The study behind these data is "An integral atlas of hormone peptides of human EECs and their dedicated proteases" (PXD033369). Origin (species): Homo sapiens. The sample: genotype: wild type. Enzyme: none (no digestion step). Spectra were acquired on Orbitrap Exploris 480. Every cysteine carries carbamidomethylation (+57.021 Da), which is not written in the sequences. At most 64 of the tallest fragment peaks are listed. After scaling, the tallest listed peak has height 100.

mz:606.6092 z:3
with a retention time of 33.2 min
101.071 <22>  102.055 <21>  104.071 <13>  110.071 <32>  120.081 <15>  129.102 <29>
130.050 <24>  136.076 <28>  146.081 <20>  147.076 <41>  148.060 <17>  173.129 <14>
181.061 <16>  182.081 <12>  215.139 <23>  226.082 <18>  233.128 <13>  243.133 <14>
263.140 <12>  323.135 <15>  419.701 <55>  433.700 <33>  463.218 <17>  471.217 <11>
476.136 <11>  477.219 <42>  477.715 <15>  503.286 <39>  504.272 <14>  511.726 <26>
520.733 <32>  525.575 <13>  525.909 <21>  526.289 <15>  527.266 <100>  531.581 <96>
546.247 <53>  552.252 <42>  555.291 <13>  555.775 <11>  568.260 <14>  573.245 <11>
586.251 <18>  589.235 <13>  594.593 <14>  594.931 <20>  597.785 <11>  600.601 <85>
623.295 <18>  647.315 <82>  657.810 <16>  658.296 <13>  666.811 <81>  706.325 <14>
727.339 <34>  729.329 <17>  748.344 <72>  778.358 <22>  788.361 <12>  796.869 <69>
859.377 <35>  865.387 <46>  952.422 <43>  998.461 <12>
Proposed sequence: (-17.03)-QNPYSRHSSMPRPDY, 99%
Elemental formula: C78H112N24O25S; Error: +5.9 ppm; Matched intensity: 52%; Bonds covered: 10 of 14; Measured neutral mass: 1816.806 Da; Stretches of unproven order: Q1-N2, P11-D14
Interpreted peaks: 182.08 y1 | 647.32 y5 | 778.36 y6 | 865.39 y7 | 952.42 y8 | 623.30 y10++ | 666.81 y11++ | 748.34 y12++ | 796.87 y13++ | 531.58 y13+++ | 226.08 b2 | 323.14 b3 | 729.33 b6 | 433.70 b7++ | 477.22 b8++ | 520.73 b9++ | 586.25 b10++ | 657.81 y11-H2O++ | 658.30 y11-NH3++ | 788.36 y13-NH3++ | 511.73 b9-H2O++ | 600.60 prec-H2O+++ | 101.07 immonium Q | 110.07 immonium H | 136.08 immonium Y